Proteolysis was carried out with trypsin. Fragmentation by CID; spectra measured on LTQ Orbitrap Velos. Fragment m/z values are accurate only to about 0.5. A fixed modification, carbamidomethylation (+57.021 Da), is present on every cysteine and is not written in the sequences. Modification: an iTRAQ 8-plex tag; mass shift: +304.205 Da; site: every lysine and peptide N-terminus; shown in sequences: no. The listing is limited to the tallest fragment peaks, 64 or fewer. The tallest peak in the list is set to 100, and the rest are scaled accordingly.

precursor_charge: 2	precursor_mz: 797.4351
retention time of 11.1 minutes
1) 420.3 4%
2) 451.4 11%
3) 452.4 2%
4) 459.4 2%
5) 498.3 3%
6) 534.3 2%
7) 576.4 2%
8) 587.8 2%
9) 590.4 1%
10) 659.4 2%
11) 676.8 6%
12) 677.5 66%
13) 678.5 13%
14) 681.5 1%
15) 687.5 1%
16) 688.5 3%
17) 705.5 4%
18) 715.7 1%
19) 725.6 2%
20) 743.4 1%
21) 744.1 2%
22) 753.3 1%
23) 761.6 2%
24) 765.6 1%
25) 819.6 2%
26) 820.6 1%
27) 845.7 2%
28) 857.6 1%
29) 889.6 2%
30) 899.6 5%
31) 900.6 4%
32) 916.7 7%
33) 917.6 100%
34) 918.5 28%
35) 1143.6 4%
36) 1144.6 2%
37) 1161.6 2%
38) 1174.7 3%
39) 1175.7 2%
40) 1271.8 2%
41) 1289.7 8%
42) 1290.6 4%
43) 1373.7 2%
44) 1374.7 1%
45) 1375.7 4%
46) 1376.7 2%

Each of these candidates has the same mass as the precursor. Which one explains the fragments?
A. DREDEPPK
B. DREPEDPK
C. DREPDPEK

Answer: C (DREPDPEK).

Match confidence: good
Fragment matches: b1 at 420.3, y1 at 451.4, y1 isotope at 452.4, b2 at 576.4, y3 or a3 at 677.5, b3-17 at 688.5, b3 at 705.5, b5-18 at 899.6, b5 at 917.6, b5 isotope at 918.5, b7 at 1143.6, b7 isotope at 1144.6, y7 at 1174.7, y7 isotope at 1175.7